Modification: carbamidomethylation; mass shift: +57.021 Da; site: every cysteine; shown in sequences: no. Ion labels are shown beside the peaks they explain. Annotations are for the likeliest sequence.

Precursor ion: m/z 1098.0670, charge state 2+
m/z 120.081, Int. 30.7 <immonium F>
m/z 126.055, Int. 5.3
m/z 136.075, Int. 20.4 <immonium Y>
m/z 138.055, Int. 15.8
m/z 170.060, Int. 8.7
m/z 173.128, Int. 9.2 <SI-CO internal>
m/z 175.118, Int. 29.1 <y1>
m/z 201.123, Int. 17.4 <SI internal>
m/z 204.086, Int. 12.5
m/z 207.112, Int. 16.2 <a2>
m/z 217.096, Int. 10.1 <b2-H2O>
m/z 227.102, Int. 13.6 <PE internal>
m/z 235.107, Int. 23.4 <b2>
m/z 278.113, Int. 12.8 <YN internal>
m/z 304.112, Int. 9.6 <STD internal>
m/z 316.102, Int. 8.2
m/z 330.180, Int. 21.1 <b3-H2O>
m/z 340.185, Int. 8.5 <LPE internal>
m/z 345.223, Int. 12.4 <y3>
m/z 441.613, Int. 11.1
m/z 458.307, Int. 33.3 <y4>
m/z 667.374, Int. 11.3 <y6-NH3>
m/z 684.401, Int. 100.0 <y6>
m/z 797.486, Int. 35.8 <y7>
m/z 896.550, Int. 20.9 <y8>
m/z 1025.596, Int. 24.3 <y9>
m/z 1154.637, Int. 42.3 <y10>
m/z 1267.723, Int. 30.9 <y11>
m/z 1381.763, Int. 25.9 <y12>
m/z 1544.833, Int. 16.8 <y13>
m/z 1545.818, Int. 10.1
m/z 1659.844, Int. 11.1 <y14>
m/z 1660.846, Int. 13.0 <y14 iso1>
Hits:
#1 FSISTDYNLEEVLPELGIR - confident, 99%
PTMs: none
Chemical formula: C99H155N23O33
Calculated monoisotopic mass: 2194.1158 Da
Error: +1.7 ppm
Bond coverage: 13 of 18
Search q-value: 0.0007
Neutral mass: 2194.119 Da
Order not shown by the fragments: F1-S2, I3-T5, P14-E15, G17-I18

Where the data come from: Organism of origin: Rattus norvegicus. Sample conditions: method: nanoLC-MS/MS, data-dependent acquisition, label-free. Enzyme used for proteolysis: trypsin.